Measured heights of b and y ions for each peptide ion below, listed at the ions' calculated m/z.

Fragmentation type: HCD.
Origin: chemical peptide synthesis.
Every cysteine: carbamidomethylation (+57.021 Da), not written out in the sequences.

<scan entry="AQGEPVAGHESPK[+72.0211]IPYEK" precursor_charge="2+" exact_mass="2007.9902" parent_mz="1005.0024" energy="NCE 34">
<MZ>147.1128 200.1030 257.1244 276.1554 386.1670 439.2187 536.2715 582.2882 649.3555 680.8282 714.3619 812.4225 847.4057 946.5244 976.4483 1033.5564 1063.4803 1162.5990 1299.6580 1356.6794 1360.6492 1427.7166 1473.7333 1623.8376</MZ>
<rel>69 155 104 161 72 100 1000 36 46 34 34 126 62 117 109 79 129 58 47 68 147 78 199 79</rel>
<label>"y(1)" "b(2)" "b(3)" "y(2)" "b(4)" "y(3)" "y(4)" "b(6)" "y(5)" "b(13)²⁺" "y(12)²⁺" "y(14)²⁺" "b(9)" "y(7)" "b(10)" "y(8)" "b(11)" "y(9)" "y(10)" "y(11)" "b(13)" "y(12)" "b(14)" "y(14)"</label>
</scan>

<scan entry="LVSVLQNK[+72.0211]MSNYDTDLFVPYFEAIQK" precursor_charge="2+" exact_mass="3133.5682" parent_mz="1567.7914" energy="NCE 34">
<MZ>213.1598 275.1714 300.1918 388.2554 399.2602 459.2926 512.3442 588.3351 735.4036 754.4457 898.4669 954.5618 995.5197 1094.5880</MZ>
<rel>117 122 167 104 79 222 42 144 118 38 28 71 1000 133</rel>
<label>"b(2)" "y(2)" "b(3)" "y(3)" "b(4)" "y(4)" "b(5)" "y(5)" "y(6)" "b(7)" "y(7)" "b(8)" "y(8)" "y(9)"</label>
</scan>

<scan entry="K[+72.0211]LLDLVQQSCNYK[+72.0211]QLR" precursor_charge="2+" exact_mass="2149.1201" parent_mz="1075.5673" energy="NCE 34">
<MZ>175.1190 288.2030 314.2074 416.2616 427.2915 542.3184 616.3777 655.4025 754.4709 779.4410 893.4839 1010.5881</MZ>
<rel>428 176 1000 347 735 896 260 198 109 195 195 53</rel>
<label>"y(1)" "y(2)" "b(2)" "y(3)" "b(3)" "b(4)" "y(4)" "b(5)" "b(6)" "y(5)" "y(6)" "b(8)"</label>
</scan>

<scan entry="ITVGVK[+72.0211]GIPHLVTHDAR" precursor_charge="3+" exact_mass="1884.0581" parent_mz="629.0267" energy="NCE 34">
<MZ>175.1190 215.1390 246.1561 314.2074 361.1830 371.2289 470.2973 474.7541 498.2419 523.2805 579.8226 599.2896 608.3333 698.3580 708.3913 757.9255 786.4363 811.4421 820.4620 835.9705 886.4943 948.5010 1045.5537 1158.6378 1215.6593 1415.7754</MZ>
<rel>303 291 483 33 37 136 46 61 43 347 25 122 83 193 266 70 340 203 24 145 71 85 1000 42 137 49</rel>
<label>"y(1)" "b(2)" "y(2)" "b(3)" "y(3)" "b(4)" "b(5)" "y(8)²⁺" "y(4)" "y(9)²⁺" "y(10)²⁺" "y(5)" "y(11)²⁺" "y(6)" "y(12)²⁺" "y(13)²⁺" "y(14)²⁺" "y(7)" "b(15)²⁺" "y(15)²⁺" "y(16)²⁺" "y(8)" "y(9)" "y(10)" "y(11)" "y(12)"</label>
</scan>